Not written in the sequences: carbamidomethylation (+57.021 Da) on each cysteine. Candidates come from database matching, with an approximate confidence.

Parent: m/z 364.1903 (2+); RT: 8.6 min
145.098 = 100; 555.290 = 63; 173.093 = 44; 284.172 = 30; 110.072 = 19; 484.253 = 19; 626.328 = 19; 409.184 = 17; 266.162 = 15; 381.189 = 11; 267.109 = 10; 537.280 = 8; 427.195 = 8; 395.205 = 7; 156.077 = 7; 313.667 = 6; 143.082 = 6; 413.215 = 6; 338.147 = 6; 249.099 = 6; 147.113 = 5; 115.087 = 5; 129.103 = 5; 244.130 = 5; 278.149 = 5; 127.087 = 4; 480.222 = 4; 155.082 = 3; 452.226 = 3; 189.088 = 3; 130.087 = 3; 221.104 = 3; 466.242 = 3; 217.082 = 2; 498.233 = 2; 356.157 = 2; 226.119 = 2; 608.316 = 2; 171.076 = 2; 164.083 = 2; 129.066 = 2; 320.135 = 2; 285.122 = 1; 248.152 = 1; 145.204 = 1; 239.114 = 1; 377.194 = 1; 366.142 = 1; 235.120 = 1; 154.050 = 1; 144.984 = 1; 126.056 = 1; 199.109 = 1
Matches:
1. AATHAEK [0.95]
Molecular formula: C30H50N10O11; Theoretical neutral mass: 726.3661 Da; Mass error: -0.0 ppm; Intensity explained: 17%; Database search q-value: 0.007; Protein: Small subunit processome component 20 homolog (UTP20, O75691); Location: 766-772; Organism: Homo sapiens; Residues the ladder does not order: none
Peaks accounted for: 147.113 (y1), 484.253 (y4), 143.082 (b2), 244.130 (b3), 381.189 (b4), 452.226 (b5), 129.103 (y1-H2O), 130.087 (y1-NH3), 466.242 (y4-H2O), 226.119 (b3-H2O), 115.087 (a2), 110.072 (immonium H)

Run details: The sample was obtained from Homo sapiens. Protease: trypsin. Acquisition: HCD on Q Exactive.